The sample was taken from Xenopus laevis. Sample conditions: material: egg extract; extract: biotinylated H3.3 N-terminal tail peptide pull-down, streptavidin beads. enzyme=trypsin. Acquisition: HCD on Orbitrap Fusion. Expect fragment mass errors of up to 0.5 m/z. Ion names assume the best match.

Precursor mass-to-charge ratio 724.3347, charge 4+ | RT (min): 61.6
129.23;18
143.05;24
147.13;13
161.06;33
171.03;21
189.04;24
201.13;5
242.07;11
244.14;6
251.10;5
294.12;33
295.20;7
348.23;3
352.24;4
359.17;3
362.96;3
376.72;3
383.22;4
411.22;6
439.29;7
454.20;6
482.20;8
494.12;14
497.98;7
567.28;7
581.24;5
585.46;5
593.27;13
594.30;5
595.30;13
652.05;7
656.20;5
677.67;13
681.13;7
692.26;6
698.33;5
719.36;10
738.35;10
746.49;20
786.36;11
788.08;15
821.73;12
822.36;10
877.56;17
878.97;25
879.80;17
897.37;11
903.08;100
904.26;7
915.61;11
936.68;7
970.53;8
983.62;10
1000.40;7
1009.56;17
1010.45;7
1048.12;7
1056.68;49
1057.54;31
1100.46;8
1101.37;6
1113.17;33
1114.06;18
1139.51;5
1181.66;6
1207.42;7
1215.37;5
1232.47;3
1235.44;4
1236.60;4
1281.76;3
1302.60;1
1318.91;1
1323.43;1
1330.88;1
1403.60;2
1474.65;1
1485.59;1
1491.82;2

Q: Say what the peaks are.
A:
- y1 +K, 147.13
- y2 +F, 294.12
- y4 +AE, 494.12
- y5 +V, 593.27
- y7^2 +HF, 439.29
- y12^2, 746.49
- y14^2 +FD, 877.56
- y18^2, 1056.68
- y19^2 +L, 1113.17
- y20^2 +H, 1181.66
- y20^3, 788.08
- y21^3 +T, 821.73
- b2 +ST, 189.04
- b10, 897.37
- b14, 1403.60
- b17^2 +NRM, 903.08
- b19^2 +VN, 1009.56
- b23^2, 1236.60
- b2-H2O, 171.03
- b3-H2O, 242.07
- b9-H2O, 822.36
- b19-H2O^2, 1000.40
- a2, 161.06
- y5 M+1, 594.30

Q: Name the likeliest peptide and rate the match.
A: STAGDTHLGGEDFDNRMVNHFVAEFK (prob. 99%)